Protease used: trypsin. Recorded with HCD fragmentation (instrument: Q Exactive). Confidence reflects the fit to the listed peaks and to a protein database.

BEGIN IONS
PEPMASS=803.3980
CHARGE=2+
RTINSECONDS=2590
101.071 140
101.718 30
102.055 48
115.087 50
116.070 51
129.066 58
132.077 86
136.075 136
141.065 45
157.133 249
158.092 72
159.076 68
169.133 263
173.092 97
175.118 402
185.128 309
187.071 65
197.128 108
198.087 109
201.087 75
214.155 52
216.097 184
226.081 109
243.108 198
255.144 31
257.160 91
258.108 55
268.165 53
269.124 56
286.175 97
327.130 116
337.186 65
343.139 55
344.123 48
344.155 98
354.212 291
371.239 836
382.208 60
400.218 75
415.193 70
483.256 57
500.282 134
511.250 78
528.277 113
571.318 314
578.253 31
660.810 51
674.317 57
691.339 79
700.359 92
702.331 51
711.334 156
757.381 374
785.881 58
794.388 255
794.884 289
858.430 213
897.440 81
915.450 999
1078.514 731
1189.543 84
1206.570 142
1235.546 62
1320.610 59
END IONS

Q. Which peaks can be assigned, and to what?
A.
ion	m/z
y1 +R	175.12
y3 +PV	371.24
y4 +E	500.28
y5 +A	571.32
y6 +E	700.36
y7 +G	757.38
y8 +T	858.43
y9 +G	915.45
y10 +Y	1078.51
y11 +Q	1206.57
y12 +N	1320.61
y12^2	660.81
y13^2 +T	711.33
b2 +IA	185.13
b3 +T	286.18
b4 +N	400.22
b5 +Q	528.28
b6 +Y	691.34
b12	1235.55
y1-NH3	158.09
y2-NH3	257.16
y3-NH3	354.21
y4-NH3	483.26
y9-H2O	897.44
y11-NH3	1189.54
y13-H2O^2	702.33
b3-H2O	268.17
b4-H2O	382.21
b5-NH3	511.25
b6-NH3	674.32
a2	157.13
precursor-H2O^2	794.39
precursor-NH3^2	794.88
int. GT-H2O	141.07
int. GT	159.08
int. PV-CO	169.13
int. AT	173.09
int. GE	187.07
int. PV	197.13
int. TN-H2O	198.09
int. EA	201.09
int. TN	216.10
int. NQ	243.11
int. GEA	258.11
int. TNQ	344.16
int. ATNQ	415.19
imm(Q)	101.07
imm(E)	102.06
imm(Y)	136.08

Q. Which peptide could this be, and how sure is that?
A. IATNQYGTGEAEPVR [99%]

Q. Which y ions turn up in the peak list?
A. y1, y3, y4, y5, y6, y7, y8, y9, y10, y11, y12 and y13.

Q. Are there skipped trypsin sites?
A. It has none.

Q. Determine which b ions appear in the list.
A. b2, b3, b4, b5, b6 and b12.

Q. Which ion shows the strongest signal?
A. m/z 915.450 is identified as y9, representing the last 9 residues (GTGEAEPVR), charge 1+.